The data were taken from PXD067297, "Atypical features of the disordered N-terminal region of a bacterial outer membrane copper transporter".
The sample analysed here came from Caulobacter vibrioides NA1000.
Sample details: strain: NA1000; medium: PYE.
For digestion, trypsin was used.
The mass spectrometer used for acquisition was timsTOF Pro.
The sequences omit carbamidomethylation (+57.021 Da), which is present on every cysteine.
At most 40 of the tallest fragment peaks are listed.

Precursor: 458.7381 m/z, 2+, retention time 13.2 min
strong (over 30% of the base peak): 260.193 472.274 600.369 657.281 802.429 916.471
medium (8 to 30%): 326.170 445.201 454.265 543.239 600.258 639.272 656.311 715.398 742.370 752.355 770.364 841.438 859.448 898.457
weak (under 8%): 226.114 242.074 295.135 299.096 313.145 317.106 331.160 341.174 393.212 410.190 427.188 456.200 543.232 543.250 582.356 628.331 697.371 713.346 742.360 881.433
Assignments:
| m/z | ion |
|---|---|
| 260.193 | y2+ +LK |
| 472.274 | y4+ +PD |
| 600.369 | y5+ +K |
| 715.398 | y6+ +D |
| 802.429 | y7+ +S |
| 859.448 | y8+ +G |
| 317.106 | b4+ |
| 445.201 | b5+ +K |
| 657.281 | b7+ +PD |
| 770.364 | b8+ +L |
| 454.265 | y4-H2O+ |
| 582.356 | y5-H2O+ |
| 841.438 | y8-H2O+ |
| 299.096 | b4-H2O+ |
| 427.188 | b5-H2O+ |
| 639.272 | b7-H2O+ |
| 752.355 | b8-H2O+ |
| 742.370 | a8+ |
| 916.471 | p+ |
| 326.170 | internal PDL |
| 331.160 | internal SDK |
Proposed peptide: GGSDKPDLK (prob. 99%)
Mods: none
Precursor mass error: -4.9 ppm
Bonds covered: 7 of 8
Protein: Peptidyl-prolyl cis-trans isomerase (CCNA_01655, A0A0H3C7Y1)
Protein positions: 68-76
Organism: Caulobacter vibrioides
Neutral mass: 915.462 Da